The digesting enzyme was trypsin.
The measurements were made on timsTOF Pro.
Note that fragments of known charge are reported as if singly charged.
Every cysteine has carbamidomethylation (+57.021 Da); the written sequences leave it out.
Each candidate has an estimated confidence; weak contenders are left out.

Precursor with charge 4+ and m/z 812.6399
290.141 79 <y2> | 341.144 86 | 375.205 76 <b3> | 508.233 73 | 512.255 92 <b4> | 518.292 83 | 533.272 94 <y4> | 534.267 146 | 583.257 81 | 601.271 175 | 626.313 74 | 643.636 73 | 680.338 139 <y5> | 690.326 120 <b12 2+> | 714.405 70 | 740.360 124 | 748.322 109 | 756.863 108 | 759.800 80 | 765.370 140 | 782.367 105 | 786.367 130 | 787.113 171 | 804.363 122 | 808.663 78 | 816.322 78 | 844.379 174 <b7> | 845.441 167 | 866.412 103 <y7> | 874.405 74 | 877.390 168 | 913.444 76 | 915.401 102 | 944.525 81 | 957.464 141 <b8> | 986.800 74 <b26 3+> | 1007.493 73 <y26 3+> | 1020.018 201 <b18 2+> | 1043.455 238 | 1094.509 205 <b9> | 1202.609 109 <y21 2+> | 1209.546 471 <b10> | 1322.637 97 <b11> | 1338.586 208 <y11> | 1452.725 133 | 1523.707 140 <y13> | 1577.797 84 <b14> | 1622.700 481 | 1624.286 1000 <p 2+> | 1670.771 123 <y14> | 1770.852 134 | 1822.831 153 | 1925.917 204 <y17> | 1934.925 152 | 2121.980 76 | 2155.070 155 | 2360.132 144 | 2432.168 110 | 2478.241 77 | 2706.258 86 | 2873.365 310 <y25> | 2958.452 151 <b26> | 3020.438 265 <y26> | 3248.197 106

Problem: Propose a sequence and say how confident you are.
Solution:
1) VQFHTCAIHDLGVVFGKEDLDDAFKDDR, very high

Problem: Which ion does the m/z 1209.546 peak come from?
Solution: At m/z 1209.546: b10, corresponding to the first 10 residues (VQFHTCAIHD), charge 1+.

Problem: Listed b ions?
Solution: b3, b4, b7, b8, b9, b10, b11, b12, b14, b18 and b26.

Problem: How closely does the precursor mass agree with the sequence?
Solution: Theory gives m/z 812.6424; the error is then -3.1 ppm.

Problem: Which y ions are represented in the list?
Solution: y2, y4, y5, y7, y11, y13, y14, y17, y21, y25 and y26.